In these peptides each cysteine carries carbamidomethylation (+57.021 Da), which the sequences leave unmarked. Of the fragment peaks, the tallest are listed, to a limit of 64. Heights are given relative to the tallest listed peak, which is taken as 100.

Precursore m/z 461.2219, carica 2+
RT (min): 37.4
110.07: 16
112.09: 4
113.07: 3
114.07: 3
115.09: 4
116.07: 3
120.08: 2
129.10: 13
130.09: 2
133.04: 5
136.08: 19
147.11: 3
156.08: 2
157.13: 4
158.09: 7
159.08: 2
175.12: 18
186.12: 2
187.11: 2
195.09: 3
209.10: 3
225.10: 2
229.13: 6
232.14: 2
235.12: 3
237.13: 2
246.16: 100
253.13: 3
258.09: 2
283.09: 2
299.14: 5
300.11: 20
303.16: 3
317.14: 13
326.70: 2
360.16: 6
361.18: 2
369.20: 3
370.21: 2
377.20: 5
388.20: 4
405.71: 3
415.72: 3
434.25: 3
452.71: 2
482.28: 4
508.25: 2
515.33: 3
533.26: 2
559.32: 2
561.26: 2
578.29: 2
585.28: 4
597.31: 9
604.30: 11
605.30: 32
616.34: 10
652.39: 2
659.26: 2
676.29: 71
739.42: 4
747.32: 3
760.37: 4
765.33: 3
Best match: CRPFDAR
Match confidence: almost certain
Monoisotopic mass: 920.4287 Da
Intensity explained: 62%
Backbone bonds with an ion: 5 of 6
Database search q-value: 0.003
Observed mass: 920.429 Da
Residues the ladder does not order: C1-R2
Peaks accounted for: imm. R-NH3 (112.09), imm. F (120.08), a1 (133.04), y1-NH3 (158.09), y1 (175.12), y2-NH3 (229.13), y2 (246.16), b2-NH3 (300.11), y5++ (303.16), b2 (317.14), internal-PFD (360.16), y3 (361.18), precursor-NH3++ (452.71), y4 (508.25), a4 (533.26), b4 (561.26), y5 (605.30), b5-NH3 (659.26), b5 (676.29), b6 (747.32)

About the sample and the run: Digestion protease: trypsin. Fragmentation: HCD; instrument: Orbitrap Exploris 480.